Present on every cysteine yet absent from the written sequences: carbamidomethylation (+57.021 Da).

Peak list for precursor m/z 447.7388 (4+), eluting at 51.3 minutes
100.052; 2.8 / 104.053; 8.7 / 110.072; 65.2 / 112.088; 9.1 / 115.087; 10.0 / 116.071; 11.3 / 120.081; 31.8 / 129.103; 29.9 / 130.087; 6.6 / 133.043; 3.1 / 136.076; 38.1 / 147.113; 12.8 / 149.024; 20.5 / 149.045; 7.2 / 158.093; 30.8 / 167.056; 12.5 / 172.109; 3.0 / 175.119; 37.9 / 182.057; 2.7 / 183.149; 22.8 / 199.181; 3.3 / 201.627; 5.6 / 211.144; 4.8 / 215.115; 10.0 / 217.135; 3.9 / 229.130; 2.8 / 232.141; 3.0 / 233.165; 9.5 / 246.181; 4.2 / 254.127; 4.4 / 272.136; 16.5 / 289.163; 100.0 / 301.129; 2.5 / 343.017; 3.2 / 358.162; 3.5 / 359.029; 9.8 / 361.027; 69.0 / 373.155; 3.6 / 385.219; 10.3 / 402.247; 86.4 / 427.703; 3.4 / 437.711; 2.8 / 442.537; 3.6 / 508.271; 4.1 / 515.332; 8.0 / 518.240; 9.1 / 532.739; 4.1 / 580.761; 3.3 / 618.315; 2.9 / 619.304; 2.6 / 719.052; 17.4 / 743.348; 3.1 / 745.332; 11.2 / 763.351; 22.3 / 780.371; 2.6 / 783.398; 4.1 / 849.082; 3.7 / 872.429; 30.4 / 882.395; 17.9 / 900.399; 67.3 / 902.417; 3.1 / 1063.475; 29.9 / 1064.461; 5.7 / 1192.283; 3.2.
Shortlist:
#1 KECPFTHYPLILGGR: 99%
Modifications: only the fixed ones
Calculated monoisotopic mass: 1786.9189 Da
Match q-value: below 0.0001
Neutral mass: 1786.926 Da
Annotation: y3 = 289.163 | y4 = 402.247 | b7 = 900.399 | imm. H = 110.072 | imm. Y = 136.076 | y1 = 175.119 | imm. F = 120.081 | y1-NH3 = 158.093 | b8 = 1063.475 | PL-CO internal = 183.149 | b6 = 763.351 | b7-H2O = 882.395 | y3-NH3 = 272.136 | b6-H2O = 745.332 | y4-NH3 = 385.219 | y2-NH3 = 215.115 | imm. R-NH3 = 112.088 | y5 = 515.332 | y4^2 = 201.627 | PL internal = 211.144 | b9^2 = 580.761 | imm. C(cam) = 133.043 | PFTHYP internal = 743.348 | y2 = 232.141 | HY internal = 301.129

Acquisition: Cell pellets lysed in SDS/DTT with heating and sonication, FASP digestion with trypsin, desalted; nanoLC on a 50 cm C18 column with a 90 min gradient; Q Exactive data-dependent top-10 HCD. Protease used: trypsin. The data come from Q Exactive.